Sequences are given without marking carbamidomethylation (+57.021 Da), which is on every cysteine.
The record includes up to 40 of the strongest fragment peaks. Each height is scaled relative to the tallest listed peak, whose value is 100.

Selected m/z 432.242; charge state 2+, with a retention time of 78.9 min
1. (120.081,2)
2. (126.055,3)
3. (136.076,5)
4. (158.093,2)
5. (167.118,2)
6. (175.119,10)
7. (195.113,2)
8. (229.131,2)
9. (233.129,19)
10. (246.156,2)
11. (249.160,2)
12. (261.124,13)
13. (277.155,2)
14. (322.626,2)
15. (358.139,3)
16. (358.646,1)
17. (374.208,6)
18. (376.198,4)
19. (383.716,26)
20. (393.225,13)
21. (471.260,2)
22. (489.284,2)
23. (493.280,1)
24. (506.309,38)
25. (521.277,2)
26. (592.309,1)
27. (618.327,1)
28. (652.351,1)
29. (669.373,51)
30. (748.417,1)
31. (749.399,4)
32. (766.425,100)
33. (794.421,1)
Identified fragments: 175.119 is y1 | 246.156 is y2 | 393.225 is y3 | 506.309 is y4 | 669.373 is y5 | 766.425 is y6 | 383.716 is y6^2 | 195.113 is b2 | 471.260 is b4 | 618.327 is b5 | 158.093 is y1-17 | 229.131 is y2-17 | 376.198 is y3-17 | 489.284 is y4-17 | 652.351 is y5-17 | 749.399 is y6-17 | 167.118 is a2 | 233.129 is internal PY-28 | 249.160 is internal YL-28 | 261.124 is internal PY | 277.155 is internal YL | 374.208 is internal PYL | 521.277 is internal PYLF | 592.309 is internal PYLFA | 120.081 is imm(F) | 136.076 is imm(Y)
First choice: PPYLFAR
Chance of being right: 99%
Formula: C43H62N10O9; Calculated monoisotopic mass: 862.4701 Da; Cleavages seen: 6 of 6; Precursor neutral mass: 862.469 Da; Termini: one end was not made by the enzyme; Residues whose order the peaks leave open: none

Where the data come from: Organism(s): Moorella thermoacetica ATCC 39073. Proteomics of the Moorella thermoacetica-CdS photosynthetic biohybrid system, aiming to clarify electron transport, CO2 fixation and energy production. Conditions of this sample: strain: ATCC 39073. Peptides were produced with trypsin as the protease. MS/MS on Orbitrap Fusion Lumos, fragmentation by HCD.